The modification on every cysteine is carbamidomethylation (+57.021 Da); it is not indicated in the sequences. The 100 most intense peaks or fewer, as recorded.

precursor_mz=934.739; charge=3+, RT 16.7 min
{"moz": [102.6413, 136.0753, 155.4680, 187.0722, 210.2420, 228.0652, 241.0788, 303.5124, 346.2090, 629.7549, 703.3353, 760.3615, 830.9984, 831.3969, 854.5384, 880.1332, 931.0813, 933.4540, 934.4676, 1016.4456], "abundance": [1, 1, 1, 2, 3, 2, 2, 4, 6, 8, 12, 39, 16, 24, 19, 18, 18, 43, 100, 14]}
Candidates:
1) TVTEYYAAGAGEEGEEEGGAAGGGGGEAQK 0.60
Neutral mass: 2801.195 Da
Fragment assignments: 136.0753 = Y immonium, 187.0722 = int GE, 346.2090 = y3, 703.3353 = y8, 760.3615 = y9, 831.3969 = y10

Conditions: Sampled organism(s): Chlamydomonas reinhardtii. Sample conditions: material: cells, membrane-enriched pellet; treatment: UV-B; time: 16 h; medium: High Salt Medium. The protein sample was treated with trypsin for digestion. Which instrument? Q Exactive HF.